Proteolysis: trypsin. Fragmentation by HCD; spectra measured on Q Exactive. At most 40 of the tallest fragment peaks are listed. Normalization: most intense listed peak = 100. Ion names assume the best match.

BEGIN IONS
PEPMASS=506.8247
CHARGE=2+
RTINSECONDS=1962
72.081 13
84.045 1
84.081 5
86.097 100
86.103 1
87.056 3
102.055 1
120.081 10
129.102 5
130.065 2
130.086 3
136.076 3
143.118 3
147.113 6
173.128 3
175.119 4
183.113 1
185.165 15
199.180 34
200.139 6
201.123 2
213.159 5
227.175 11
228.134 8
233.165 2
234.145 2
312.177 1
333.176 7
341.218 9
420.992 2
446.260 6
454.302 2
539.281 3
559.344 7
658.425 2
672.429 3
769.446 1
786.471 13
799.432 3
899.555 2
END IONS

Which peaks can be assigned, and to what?
- y1, 147.11
- y3, 333.18
- y4, 446.26
- y5, 559.34
- y6, 672.43
- y7, 786.47
- y8, 899.56
- b2, 227.18
- b3, 341.22
- b4, 454.30
- y1-H2O, 129.10
- y1-NH3, 130.09
- y7-NH3, 769.45
- a2, 199.18
- internal LN-CO, 200.14
- internal LN, 228.13
- Imm-E-H2O, 84.05
- Imm-K-NH3, 84.08
- Imm-L/I, 86.10
- Imm-N, 87.06
- Imm-E, 102.06

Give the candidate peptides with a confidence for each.
LLNILLGEK, 0.99

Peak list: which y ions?
y1, y3, y4, y5, y6, y7 and y8.

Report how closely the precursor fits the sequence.
The m/z calculates to 506.8237, so the error is +2.0 ppm.

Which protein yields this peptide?
PAS/PAC sensor protein (Cthe_2166, A3DHD9, Acetivibrio thermocellus), residues 332 to 340.